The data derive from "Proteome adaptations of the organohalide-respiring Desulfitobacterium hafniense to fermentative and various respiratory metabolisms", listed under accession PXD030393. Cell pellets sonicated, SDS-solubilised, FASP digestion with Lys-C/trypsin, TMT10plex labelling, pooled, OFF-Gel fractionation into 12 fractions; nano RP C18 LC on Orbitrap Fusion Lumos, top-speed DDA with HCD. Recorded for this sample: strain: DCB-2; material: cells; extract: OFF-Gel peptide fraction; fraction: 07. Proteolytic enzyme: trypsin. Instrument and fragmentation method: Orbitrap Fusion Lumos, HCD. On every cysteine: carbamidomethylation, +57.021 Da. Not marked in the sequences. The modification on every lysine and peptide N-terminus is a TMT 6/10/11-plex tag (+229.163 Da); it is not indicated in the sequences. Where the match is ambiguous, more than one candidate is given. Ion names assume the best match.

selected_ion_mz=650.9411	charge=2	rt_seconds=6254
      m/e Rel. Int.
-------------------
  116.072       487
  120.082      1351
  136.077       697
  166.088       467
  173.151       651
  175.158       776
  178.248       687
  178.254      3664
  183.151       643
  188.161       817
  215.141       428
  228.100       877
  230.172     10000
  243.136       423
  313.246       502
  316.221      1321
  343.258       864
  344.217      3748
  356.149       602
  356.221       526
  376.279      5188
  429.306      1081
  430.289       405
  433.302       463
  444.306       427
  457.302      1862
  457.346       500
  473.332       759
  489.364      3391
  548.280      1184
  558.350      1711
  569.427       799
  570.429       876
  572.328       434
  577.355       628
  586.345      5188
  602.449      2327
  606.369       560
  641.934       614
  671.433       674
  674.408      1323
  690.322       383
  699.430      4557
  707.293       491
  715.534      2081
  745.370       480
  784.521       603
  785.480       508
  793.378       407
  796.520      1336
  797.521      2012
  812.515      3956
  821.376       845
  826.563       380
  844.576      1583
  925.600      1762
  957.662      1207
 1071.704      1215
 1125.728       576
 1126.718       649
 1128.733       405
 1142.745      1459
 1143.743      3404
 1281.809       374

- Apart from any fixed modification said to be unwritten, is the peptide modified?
  None to report.

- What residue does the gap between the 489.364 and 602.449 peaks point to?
  Gap: 113.085 | Match: leucine or isoleucine (L/I) | Residue mass: 113.084

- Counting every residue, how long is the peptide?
  A total of 7 residues.

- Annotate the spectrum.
  376.279: y1
489.364: y2
602.449: y3
715.534: y4
844.576: y5
957.662: y6
344.217: b1
457.302: b2
586.345: b3
699.430: b4
812.515: b5
925.600: b6
826.563: y5-H2O
316.221: a1
429.306: a2
558.350: a3
671.433: a4
784.521: a5
641.934: precursor-H2O++
215.141: int(LE-CO)
243.136: int(LE)
356.221: int(LEL)
230.172: tag ion

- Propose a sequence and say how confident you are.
  NLELLLK
Certainty: almost certain, 99%

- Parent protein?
  Glycosyl transferase family 2 (Dhaf_4188, B8FTV3), residues 186 to 192.

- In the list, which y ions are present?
  y1, y2, y3, y4, y5 and y6.

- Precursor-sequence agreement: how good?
  theoretical_mz=650.9339; error=+11.1 ppm.

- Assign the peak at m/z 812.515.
  m/z 812.515: b5, the first 5 residues (NLELL), charge 1+.